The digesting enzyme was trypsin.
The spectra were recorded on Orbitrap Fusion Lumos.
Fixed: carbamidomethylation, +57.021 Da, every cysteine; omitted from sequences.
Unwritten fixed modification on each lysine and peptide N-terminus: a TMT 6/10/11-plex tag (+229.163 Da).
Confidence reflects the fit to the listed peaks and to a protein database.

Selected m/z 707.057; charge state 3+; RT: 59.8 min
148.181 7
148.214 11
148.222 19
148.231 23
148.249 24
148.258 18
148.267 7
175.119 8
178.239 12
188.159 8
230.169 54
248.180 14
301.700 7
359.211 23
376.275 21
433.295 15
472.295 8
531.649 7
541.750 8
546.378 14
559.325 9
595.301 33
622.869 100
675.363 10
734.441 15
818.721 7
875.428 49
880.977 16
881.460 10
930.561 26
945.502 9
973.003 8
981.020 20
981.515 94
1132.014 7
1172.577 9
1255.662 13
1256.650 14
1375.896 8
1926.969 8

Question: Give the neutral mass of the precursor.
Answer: 2118.149 Da, the result of (m/z minus 1.00728) times 3.

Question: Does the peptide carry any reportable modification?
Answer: Modifications to report: none.

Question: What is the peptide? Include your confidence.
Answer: EISNSDGTRPVGMLGK - secure

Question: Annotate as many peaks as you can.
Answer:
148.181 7 ?
148.214 11 ?
148.222 19 ?
148.231 23 ?
148.249 24 ?
148.258 18 ?
148.267 7 ?
175.119 8 ?
178.239 12 ?
188.159 8 ?
230.169 54 cleaved tag
248.180 14 ?
301.700 7 ?
359.211 23 b(1)
376.275 21 y(1)
433.295 15 y(2)
472.295 8 b(2)
531.649 7 ?
541.750 8 ?
546.378 14 y(3)
559.325 9 b(3)
595.301 33 b(9)^2
622.869 100 y(10)^2
675.363 10 ?
734.441 15 y(5)
818.721 7 ?
875.428 49 b(6)
880.977 16 y(15)^2
881.460 10 ?
930.561 26 y(7)
945.502 9 ?
973.003 8 ?
981.020 20 ?
981.515 94 ?
1132.014 7 ?
1172.577 9 b(9)-NH3
1255.662 13 ?
1256.650 14 ?
1375.896 8 ?
1926.969 8 ?

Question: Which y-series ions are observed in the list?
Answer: y1, y2, y3, y5, y7, y10 and y15.